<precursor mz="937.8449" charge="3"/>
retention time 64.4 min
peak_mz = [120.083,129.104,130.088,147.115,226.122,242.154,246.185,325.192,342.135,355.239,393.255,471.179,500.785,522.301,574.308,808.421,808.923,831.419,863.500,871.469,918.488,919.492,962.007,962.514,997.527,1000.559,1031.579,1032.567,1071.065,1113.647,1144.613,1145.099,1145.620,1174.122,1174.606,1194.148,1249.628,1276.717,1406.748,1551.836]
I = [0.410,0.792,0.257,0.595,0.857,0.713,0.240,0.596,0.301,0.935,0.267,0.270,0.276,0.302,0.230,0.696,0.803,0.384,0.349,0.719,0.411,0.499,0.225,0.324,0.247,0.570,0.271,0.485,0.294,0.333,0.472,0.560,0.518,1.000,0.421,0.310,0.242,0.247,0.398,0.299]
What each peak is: y1 at 147.115 | y2 at 246.185 | y3 at 393.255 | y4 at 522.301 | y7 at 863.500 | y8 at 1000.559 | y8++ at 500.785 | y9 at 1113.647 | y10 at 1276.717 | y13 at 1551.836 | y17++ at 962.007 | y18++ at 997.527 | y19++ at 1071.065 | y23+++ at 871.469 | b11++ at 574.308 | b21++ at 1145.620 | y1-H2O at 129.104 | y1-NH3 at 130.088 | internal-PQV at 325.192 | immonium F at 120.083 | y17++ iso1 at 962.514
Candidate: KAPQVFFAGNSISSTYLHDLIEFVK
P(correct): 99%
PTMs: none | Chemical formula: C132H199N31O37 | Monoisotopic mass: 2810.4643 Da | Precursor error: +17.3 ppm | Matched intensity: 45% | Bonds covered: 14 of 24 | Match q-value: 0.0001 | Protein match: Glucose-6-phosphate isomerase (pgi, A0A1D2LA04) | Position in protein: 109-133 | Residues the ladder does not order: K1-A2, P3-F6, G9-S11, S13-T15, D19-I21

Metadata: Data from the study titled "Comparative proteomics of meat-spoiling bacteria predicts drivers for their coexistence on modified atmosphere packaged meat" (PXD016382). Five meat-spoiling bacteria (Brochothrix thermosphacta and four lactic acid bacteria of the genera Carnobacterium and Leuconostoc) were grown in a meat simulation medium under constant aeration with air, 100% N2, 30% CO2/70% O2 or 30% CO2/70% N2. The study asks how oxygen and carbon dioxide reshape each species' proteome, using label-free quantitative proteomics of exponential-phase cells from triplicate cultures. Digest: trypsin. Instrument and fragmentation method: Q Exactive HF-X, HCD.